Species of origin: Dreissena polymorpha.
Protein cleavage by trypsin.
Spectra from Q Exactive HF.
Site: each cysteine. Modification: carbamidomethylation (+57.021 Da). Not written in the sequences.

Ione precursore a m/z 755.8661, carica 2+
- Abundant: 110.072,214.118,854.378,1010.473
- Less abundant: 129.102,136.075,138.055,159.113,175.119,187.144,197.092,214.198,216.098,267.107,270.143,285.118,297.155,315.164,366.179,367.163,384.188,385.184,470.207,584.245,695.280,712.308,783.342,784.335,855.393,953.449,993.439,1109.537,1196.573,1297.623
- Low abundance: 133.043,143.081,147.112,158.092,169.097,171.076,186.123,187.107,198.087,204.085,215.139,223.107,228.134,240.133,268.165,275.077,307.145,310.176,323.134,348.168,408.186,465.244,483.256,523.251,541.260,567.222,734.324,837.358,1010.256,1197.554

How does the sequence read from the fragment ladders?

Precursor record: m/z 755.8661 | charge 2+ | neutral mass 1509.718 Da.

y series (read from the C-terminus; start 19.018, water plus a proton):
y1 147.112: +128.094 = K
y2 310.176: +163.064 = Y
y3 470.207: +160.031 = C(+57.02)
y4 584.245: +114.038 = N
y5 712.308: +128.063 = Q
y6 783.342: +71.034 = A
y7 854.378: +71.036 = A
y8 953.449: +99.071 = V
y9 1010.473: +57.024 = G
y10 1109.537: +99.064 = V
y11 1196.573: +87.036 = S
y12 1297.623: +101.050 = T
Going from the last y ion to the whole peptide (MH+): 213.10 = possibly N + V (order not shown)

Reading from the N-terminal end, the b series starts at a proton (1.007):
b2 214.118: +213.111 = possibly G + R, or N + V (order not shown)
b3 315.164: +101.046 = T

These singly charged ions give only part of the sequence: <gap 213.111>TSVGVAAQNCYK.

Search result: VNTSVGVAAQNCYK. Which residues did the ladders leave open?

213.111 = VN (calculated 213.111)
Total: 1509.725 Da calculated, 1509.718 Da from the precursor.

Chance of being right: 0.90
Explained peaks: 129.102 -> y1-H2O; 133.043 -> imm C(cam); 136.075 -> imm Y; 143.081 -> internal AA; 147.112 -> y1; 159.113 -> internal SV-CO; 169.097 -> internal SV-H2O; 186.123 -> a2; 187.107 -> internal SV; 197.092 -> b2-NH3; 198.087 -> internal NT-H2O; 214.118 -> b2; 216.098 -> internal NT; 228.134 -> internal GVA; 297.155 -> b3-H2O; 310.176 -> y2; 315.164 -> b3; 384.188 -> b4-H2O; 385.184 -> internal AAQN; 470.207 -> y3; 483.256 -> b5-H2O; 541.260 -> b6-NH3; 567.222 -> y4-NH3; 584.245 -> y4; 695.280 -> y5-NH3; 712.308 -> y5; 783.342 -> y6; 837.358 -> y7-NH3; 854.378 -> y7; 953.449 -> y8; 993.439 -> y9-NH3; 1010.473 -> y9; 1109.537 -> y10; 1196.573 -> y11; 1297.623 -> y12